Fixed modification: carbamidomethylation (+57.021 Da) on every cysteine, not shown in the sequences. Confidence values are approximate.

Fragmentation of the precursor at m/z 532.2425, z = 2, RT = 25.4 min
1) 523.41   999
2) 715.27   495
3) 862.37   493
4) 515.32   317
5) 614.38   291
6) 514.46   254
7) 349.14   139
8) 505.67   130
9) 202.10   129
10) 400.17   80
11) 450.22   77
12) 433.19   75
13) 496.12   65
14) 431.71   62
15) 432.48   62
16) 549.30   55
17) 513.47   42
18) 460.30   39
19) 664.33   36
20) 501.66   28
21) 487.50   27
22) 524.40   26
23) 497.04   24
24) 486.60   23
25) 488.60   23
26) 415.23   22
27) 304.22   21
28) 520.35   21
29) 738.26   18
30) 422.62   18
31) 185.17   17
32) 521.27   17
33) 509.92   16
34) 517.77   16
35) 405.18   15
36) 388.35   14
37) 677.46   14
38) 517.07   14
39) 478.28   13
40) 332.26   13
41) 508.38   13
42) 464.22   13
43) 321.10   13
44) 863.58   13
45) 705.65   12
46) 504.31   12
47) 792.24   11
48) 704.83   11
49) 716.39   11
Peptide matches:
* NSFTVDCSK[Label:13C(6)], probability 99%
Modified residues: a heavy SILAC label on K9
Elemental formula: C37[13C]6H68N12O17S
Calculated monoisotopic mass: 1062.4747 Da
Error: -4.0 ppm
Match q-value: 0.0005
Taxon: Mus musculus
Precursor neutral mass: 1062.470 Da
Annotation: {"523.41": "prec-H2O(2+)", "715.27": "y6", "862.37": "y7", "515.32": "y4", "614.38": "y5", "349.14": "b3", "202.10": "b2", "400.17": "y3", "450.22": "b4", "433.19": "b4-NH3", "431.71": "y7(2+)", "549.30": "b5", "664.33": "b6", "716.39": "y6 13C"}

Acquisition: The sample material stems from Mus musculus. Protease: trypsin. Measured on LTQ Orbitrap. Low-resolution MS/MS; allow 0.5 m/z on fragment masses.